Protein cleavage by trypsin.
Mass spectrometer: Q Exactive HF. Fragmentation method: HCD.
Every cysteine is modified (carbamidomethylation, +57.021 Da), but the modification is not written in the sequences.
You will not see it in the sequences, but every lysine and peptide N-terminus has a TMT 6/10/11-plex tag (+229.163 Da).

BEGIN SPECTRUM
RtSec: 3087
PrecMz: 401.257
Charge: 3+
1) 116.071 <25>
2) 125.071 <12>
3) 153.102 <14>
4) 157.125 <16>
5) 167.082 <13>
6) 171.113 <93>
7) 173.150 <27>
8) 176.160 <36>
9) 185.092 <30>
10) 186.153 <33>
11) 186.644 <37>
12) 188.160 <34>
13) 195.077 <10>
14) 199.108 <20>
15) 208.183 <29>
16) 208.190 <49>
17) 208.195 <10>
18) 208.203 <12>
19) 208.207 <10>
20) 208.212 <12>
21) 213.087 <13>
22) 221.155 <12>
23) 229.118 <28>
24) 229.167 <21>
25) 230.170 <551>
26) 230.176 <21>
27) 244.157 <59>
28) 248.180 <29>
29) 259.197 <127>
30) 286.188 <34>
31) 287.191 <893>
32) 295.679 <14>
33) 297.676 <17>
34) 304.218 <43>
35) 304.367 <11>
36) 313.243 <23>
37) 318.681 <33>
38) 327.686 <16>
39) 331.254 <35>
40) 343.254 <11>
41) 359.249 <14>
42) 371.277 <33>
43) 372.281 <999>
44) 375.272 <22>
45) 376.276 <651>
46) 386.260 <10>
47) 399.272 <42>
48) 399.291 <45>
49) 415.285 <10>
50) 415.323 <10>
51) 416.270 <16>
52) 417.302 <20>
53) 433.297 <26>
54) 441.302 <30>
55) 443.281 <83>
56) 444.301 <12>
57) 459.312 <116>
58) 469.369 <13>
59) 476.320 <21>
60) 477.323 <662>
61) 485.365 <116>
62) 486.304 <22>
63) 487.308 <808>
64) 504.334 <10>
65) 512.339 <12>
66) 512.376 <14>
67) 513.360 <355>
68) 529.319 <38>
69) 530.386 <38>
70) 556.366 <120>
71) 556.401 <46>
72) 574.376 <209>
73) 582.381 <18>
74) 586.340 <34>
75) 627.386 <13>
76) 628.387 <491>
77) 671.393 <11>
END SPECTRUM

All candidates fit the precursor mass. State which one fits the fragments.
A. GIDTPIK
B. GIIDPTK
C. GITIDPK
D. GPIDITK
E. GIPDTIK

Chosen: B (GIIDPTK). Ion types: b and y; matched: 2 for A, 6 for B, 2 for C, 3 for D and 2 for E.

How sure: 90%
Annotation:
mz,ion
171.113,internal-PT-CO
185.092,internal-DP-CO
199.108,internal-PT
213.087,internal-DP
229.118,internal-ID
230.170,whole tag
259.197,a1
287.191,b1
359.249,y1-NH3
372.281,a2
376.276,y1
459.312,y2-H2O
477.323,y2
485.365,a3
513.360,b3
556.366,y3-H2O
574.376,y3
628.387,b4
671.393,y4-H2O